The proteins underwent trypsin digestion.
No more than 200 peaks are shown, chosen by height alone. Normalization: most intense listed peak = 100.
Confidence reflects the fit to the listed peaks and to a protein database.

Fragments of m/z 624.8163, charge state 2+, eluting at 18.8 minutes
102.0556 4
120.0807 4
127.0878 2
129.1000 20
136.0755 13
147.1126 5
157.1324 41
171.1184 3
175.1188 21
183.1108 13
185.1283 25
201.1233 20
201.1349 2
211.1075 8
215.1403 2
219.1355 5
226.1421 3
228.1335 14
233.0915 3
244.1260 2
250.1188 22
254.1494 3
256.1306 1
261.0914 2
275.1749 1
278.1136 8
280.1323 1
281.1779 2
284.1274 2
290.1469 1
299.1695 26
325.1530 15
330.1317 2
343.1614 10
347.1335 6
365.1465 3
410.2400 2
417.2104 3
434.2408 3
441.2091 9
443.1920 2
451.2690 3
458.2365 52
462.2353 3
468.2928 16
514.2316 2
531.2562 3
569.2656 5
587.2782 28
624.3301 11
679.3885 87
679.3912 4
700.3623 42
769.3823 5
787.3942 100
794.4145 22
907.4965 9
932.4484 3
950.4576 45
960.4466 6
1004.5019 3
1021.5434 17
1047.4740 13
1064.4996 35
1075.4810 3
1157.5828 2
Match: ALNYSIEPADR (confidence 0.99)
Modifications: none
Chemical formula: C54H85N15O19
Calculated mass: 1247.6146 Da
Explained intensity: 66%
Cleavages seen: 8 of 10
Precursor neutral mass: 1247.618 Da
Stretches of unproven order: A1-L2, P8-A9
Peak labels: y7 787.3942, y4 458.2365, y8 950.4576, y6 700.3623, a2 157.1324, y9 1064.4996, y5 587.2782, b3 299.1695, b2 185.1283, int(NY-28) 250.1188, y1 175.1188, int(SI) 201.1233, int(LN) 228.1335, int(SI-18) 183.1108, y9-17 1047.4740, immonium Y 136.0755, y4-17 441.2091, int(NY) 278.1136, int(NYS-18) 347.1335, y5-18 569.2656, y7-18 769.3823, immonium E 102.0556, a4 434.2408, y8-18 932.4484, b4 462.2353, int(NYS) 365.1465, b5-18 531.2562, y2 290.1469
Probably mixed in: EVNLDPNPPVR (2+), giving b3 343.1614, y4 468.2928, y6 679.3885, y7 794.4145, y8 907.4965, y9 1021.5434